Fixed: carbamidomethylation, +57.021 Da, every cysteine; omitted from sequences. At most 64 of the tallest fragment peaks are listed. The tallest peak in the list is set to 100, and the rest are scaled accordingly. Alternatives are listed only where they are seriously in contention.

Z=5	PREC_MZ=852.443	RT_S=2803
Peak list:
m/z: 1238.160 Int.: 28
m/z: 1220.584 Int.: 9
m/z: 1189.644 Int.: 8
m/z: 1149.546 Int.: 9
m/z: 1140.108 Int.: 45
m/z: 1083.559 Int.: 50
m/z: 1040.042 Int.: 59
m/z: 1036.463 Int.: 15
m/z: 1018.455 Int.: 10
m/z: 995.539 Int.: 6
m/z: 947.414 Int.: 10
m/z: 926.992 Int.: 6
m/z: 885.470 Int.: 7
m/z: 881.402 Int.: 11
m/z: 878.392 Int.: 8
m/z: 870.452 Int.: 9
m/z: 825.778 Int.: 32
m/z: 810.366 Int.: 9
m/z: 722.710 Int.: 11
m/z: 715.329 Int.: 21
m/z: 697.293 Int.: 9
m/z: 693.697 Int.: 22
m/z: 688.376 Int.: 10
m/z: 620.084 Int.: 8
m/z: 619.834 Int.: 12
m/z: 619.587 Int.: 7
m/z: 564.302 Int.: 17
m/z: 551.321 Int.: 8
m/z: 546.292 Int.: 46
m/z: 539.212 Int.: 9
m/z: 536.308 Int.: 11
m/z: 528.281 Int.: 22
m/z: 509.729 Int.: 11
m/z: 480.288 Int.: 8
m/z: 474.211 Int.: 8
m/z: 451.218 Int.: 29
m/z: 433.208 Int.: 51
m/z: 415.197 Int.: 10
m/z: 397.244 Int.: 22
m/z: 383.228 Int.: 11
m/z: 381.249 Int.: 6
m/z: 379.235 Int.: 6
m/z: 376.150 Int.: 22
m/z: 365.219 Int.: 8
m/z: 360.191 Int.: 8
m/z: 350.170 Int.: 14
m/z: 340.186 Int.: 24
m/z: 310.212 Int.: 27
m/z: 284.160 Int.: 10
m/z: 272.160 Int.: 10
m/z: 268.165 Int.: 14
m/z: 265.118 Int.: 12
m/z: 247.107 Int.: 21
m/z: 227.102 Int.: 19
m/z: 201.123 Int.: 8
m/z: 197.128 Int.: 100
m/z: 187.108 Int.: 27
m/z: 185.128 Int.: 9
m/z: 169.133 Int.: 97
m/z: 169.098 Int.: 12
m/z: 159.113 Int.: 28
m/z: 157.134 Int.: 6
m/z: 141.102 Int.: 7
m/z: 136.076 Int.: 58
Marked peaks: 136.076 -> Y immonium; 157.134 -> int AL-28; 159.113 -> a(2); 169.098 -> b(2)-18; 169.133 -> int PV-28; 185.128 -> int AL; 187.108 -> b(2); 197.128 -> int PV; 201.123 -> int IS; 227.102 -> int PE; 247.107 -> int YT-18; 265.118 -> int YT; 268.165 -> int APV; 272.160 -> int SAL; 310.212 -> int PVI; 340.186 -> int LPE; 350.170 -> b(3); 376.150 -> int PYD; 381.249 -> int LAPV; 397.244 -> int PVIS; 433.208 -> b(4)-18; 451.218 -> b(4); 536.308 -> a(5); 539.212 -> int PYDY; 546.292 -> b(5)-18; 551.321 -> y(5); 564.302 -> b(5); 688.376 -> y(6); 693.697 -> y(17)(3+); 715.329 -> int PELPYD; 722.710 -> y(18)(3+); 825.778 -> y(21)(3+); 870.452 -> y(14)(2+); 885.470 -> b(8)-18; 926.992 -> y(15)(2+); 995.539 -> y(8); 1040.042 -> y(17)(2+); 1083.559 -> y(18)(2+); 1140.108 -> y(19)(2+); 1189.644 -> y(20)(2+); 1238.160 -> y(21)(2+)
Call: SVYTLPELPYDYSALAPVISPEIIELHHDK[+42.0106]HHAAYVK - 90%
PTMs: acetylation on K30 | Chemical formula: C199H297N47O57 | Theoretical neutral mass: 4257.1786 Da | Matched intensity: 82% | Cleavages seen: 14 of 36 | Protein: Superoxide dismutase [Fe-Zn] 1 (sodF1, O51917) | Location: 2-38 | Protein's organism: Streptomyces coelicolor | Precursor neutral mass: 4257.179 Da | Order not fixed by the main ion series: S1-V2, P6-A16, P21-E22, I24-D29, K30-H31, A33-K37

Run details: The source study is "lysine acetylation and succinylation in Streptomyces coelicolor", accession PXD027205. The analysed material came from Streptomyces coelicolor. Conditions of this sample: strain: M145; material: mycelium cells; medium: TSB with 50 mM glucose; time: log phase, 2 days. Enzymatic digestion was performed using trypsin. Mass spectrometer: Q Exactive HF-X. Fragmentation method: HCD.